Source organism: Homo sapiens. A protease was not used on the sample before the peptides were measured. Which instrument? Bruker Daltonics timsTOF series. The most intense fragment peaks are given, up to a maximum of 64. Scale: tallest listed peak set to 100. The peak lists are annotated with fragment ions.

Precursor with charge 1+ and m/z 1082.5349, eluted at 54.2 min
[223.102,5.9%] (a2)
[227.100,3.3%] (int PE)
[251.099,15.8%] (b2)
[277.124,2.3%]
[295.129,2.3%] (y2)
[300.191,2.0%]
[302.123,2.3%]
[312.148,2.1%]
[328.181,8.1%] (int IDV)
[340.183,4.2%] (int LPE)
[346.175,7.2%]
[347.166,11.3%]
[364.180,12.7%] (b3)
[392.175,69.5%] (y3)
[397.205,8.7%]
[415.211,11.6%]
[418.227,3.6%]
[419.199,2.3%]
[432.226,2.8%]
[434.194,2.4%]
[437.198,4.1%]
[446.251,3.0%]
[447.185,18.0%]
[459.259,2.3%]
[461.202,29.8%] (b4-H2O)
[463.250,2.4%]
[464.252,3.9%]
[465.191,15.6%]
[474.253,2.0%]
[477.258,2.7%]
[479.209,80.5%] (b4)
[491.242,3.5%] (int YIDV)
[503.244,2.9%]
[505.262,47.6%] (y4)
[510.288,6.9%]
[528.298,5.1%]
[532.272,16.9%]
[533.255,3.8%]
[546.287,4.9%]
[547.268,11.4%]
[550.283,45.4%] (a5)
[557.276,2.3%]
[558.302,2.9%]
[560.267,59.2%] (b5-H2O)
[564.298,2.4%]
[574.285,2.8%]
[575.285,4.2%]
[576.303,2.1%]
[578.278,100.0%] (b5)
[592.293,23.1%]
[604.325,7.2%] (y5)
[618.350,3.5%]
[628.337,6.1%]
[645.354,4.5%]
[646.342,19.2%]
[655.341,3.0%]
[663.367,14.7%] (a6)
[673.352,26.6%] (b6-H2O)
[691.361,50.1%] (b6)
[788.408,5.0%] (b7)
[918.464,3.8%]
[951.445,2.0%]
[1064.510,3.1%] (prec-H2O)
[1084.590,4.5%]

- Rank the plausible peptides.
  SYIDVLPEF [99%]

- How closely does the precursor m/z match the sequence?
  The deviation from the calculated m/z of 1082.5405 is -5.1 ppm.

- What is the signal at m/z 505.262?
  m/z 505.262, ion y4, the last 4 residues (LPEF), charge 1+.

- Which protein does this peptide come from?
  Hepatocyte growth factor receptor (MET, P08581), residues 233 to 241.

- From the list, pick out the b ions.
  b2, b3, b4, b5, b6 and b7.